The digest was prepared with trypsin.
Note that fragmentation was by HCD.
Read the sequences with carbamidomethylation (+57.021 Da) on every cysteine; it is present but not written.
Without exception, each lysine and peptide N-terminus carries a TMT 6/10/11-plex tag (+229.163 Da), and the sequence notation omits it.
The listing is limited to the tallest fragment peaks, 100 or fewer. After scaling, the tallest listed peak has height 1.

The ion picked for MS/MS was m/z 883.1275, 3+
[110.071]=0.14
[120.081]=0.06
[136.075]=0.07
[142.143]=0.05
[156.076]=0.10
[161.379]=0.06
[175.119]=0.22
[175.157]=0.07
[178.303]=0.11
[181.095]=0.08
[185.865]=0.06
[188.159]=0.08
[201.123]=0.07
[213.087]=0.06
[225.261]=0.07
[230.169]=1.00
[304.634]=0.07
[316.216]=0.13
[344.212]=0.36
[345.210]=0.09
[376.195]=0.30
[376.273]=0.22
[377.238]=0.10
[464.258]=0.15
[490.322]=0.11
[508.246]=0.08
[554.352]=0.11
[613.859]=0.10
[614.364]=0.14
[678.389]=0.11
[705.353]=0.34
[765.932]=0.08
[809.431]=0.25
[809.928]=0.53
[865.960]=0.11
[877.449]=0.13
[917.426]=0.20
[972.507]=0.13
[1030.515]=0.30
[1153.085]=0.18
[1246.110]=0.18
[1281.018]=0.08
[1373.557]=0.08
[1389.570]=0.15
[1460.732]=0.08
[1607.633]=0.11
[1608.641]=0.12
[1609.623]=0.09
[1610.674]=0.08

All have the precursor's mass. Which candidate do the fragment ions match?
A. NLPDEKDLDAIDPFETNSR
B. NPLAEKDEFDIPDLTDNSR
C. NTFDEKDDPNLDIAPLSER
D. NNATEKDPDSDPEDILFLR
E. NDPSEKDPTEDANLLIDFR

B, peptide NPLAEKDEFDIPDLTDNSR. The matched b and y ions number 4 for A, 11 for B, 2 for C, 2 for D and 2 for E.

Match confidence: 99%
Interpreted peaks:
- 120.081: imm. F
- 175.119: y1
- 230.169: whole tag
- 316.216: a1
- 344.212: b1
- 376.195: y3
- 554.352: b3
- 613.859: b7 2+
- 614.364: b7 2+ isotope
- 678.389: b8 2+
- 705.353: y6
- 809.431: b10 2+
- 865.960: b11 2+
- 877.449: prec-NH3 3+
- 917.426: y8
- 1030.515: y9